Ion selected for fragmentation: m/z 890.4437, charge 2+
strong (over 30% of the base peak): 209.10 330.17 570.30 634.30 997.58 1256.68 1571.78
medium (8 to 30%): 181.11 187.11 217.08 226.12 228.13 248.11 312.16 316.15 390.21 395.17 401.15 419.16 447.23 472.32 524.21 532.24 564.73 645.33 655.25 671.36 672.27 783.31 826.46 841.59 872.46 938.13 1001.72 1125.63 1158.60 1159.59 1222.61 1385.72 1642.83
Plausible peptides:
1) HAGEEMQPGALLAAAGTR	90%
Mods: none
Molecular formula: C74H122N24O25S
Share of listed intensity explained: 48%
Source protein: Molybdopterin molybdenumtransferase (moeA, Q8KCT1)
Protein positions: 156-173
Protein's organism: Chlorobaculum tepidum
Measured neutral mass: 1778.873 Da
Stretches of unproven order: G3-E4, P8-R18
Ion assignments: 997.58 = y11, 1125.63 = y12, 1256.68 = y13, 1385.72 = y14, 1571.78 = y16, 1642.83 = y17, 209.10 = b2, 395.17 = b4, 524.21 = b5, 655.25 = b6, 783.31 = b7, 248.11 = b3-H2O, 181.11 = a2, 226.12 = int(QP)

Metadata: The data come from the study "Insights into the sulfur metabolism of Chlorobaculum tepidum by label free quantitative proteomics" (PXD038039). The specimen is from Chlorobaculum tepidum TLS. Conditions of this sample: material: whole cell lysate; time: 20 hours post incubation. Cleaved with trypsin. Which fragmentation method? HCD.